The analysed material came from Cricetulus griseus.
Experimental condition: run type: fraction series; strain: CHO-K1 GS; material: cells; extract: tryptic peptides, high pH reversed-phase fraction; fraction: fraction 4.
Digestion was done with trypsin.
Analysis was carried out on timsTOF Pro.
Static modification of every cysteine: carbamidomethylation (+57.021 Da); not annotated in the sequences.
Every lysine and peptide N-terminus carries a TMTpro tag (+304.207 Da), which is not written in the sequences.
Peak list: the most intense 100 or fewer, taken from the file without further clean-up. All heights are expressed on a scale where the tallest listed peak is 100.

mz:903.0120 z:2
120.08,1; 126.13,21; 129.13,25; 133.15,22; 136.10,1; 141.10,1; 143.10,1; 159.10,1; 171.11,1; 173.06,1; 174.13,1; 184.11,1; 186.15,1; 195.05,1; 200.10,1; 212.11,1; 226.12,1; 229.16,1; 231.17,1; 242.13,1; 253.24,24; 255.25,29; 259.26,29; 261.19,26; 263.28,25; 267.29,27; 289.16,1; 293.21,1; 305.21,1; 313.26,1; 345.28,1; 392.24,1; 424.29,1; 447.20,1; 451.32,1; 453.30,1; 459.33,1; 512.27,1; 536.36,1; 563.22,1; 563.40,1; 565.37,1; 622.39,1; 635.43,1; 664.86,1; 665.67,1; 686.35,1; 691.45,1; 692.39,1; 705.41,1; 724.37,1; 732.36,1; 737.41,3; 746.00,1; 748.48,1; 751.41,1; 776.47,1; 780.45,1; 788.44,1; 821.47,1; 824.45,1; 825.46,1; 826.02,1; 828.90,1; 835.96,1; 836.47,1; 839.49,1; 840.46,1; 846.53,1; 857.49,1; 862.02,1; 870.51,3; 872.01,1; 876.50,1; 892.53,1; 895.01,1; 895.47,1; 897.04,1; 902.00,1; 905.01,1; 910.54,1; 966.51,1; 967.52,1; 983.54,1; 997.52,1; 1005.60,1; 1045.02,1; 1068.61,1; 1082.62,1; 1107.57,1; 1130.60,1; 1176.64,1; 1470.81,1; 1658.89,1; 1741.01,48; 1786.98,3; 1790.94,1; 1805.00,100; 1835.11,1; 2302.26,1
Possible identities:
1. FLGDSAAGM[+15.9949]AIK	probable
Chemical formula: C68[13C]14H135N15[15N]4O23S | Calculated mass: 1804.0050 Da | Explained intensity: 42% | Bonds covered: 8 of 11 | Order taken from the database: F1-L2, G8-M9, A10-I11
Fragment assignments: Imm-F at 120.08, reporter at 126.13, reporter at 129.13, reporter at 133.15, a1 at 424.29, y1 at 451.32, b2 at 565.37, b3 at 622.39, y3 at 635.43, b4 at 737.41, b5 at 824.45, y5 at 839.49, b6 at 895.47, y6 at 910.54, b7 at 966.51, y8 at 1068.61, prec at 1805.00